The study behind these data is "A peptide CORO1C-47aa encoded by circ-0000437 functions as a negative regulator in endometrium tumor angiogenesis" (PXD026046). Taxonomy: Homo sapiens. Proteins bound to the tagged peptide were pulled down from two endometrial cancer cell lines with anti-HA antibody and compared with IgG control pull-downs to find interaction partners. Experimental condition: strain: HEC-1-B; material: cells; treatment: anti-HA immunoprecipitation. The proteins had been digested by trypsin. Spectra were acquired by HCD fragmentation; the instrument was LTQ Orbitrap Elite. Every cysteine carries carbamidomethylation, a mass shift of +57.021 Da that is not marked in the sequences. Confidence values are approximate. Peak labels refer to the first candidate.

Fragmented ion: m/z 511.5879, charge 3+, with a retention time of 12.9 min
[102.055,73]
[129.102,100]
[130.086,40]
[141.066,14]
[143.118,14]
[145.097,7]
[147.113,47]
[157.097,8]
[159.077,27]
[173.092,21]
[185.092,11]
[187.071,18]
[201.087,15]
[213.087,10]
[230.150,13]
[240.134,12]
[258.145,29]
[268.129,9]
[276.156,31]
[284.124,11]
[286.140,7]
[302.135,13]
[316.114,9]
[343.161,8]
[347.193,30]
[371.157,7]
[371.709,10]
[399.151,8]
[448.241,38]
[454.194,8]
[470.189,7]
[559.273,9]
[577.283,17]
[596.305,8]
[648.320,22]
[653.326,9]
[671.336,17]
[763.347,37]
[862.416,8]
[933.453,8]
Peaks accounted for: 147.113 [y1], 276.156 [y2], 347.193 [y3], 448.241 [y4], 577.283 [y5], 648.320 [y6], 763.347 [y7], 862.416 [y8], 933.453 [y9], 187.071 [b2], 671.336 [b7], 129.102 [y1-H2O], 130.086 [y1-NH3], 258.145 [y2-H2O], 559.273 [y5-H2O], 371.157 [b4-H2O], 454.194 [b5-H2O], 653.326 [b7-H2O], 159.077 [a2], 145.097 [int TA-CO], 157.097 [int TT(-18.01)-CO], 173.092 [int TA], 185.092 [int TT(-18.01)], 201.087 [int AE], 268.129 [int TTT(-18.01)-H2O], 284.124 [int AET-H2O], 286.140 [int TTT(-18.01)], 302.135 [int AET], 316.114 [int DAE], 102.055 [imm E]
Top candidate: GETTT(-18.01)KAVDAETAEK (prob. 40%); alternatively GET(-18.01)TTKAVDAETAEK (prob. 25%); alternatively GETT(-18.01)TKAVDAETAEK (prob. 25%)
From protein: Immunoglobulin G-binding protein G (spg, P06654)
Precursor neutral mass: 1531.742 Da